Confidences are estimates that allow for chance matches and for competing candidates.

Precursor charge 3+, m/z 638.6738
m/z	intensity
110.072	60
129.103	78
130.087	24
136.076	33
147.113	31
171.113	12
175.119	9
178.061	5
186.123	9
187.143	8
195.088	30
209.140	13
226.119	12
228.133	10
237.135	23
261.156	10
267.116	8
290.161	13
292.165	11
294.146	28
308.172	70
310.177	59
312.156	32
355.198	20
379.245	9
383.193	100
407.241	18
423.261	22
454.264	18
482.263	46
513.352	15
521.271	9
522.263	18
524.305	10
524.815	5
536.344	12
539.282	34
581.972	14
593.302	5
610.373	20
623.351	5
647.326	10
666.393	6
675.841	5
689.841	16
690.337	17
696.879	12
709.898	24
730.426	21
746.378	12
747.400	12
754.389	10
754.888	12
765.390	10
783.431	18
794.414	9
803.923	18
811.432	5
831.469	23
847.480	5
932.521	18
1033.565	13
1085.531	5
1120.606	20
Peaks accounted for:
y1 147.113
y2 310.177
y3 423.261
y4 536.344
y6 730.426
y7 831.469
y8 932.521
y9 1033.565
y10 1120.606
y13²⁺ 696.879
y14²⁺ 754.389
y15²⁺ 803.923
y16³⁺ 581.972
b2 171.113
b3 308.172
b4 407.241
b5 522.263
b8 794.414
b14²⁺ 689.841
b15²⁺ 746.378
y1-H2O 129.103
y1-NH3 130.087
y2-H2O 292.165
b3-H2O 290.161
a4 379.245
GK internal 186.123
GH internal 195.088
HV-CO internal 209.140
HV internal 237.135
Imm-H 110.072
Imm-Y 136.076
b14²⁺ M+1 690.337
y14²⁺ M+1 754.888
ID: IGHVDSGKSTTTGHLIYK - high
Elemental formula: C84H136N24O27
Monoisotopic mass: 1913.0007 Da

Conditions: The sample derives from Homo sapiens. Fragmentation = HCD.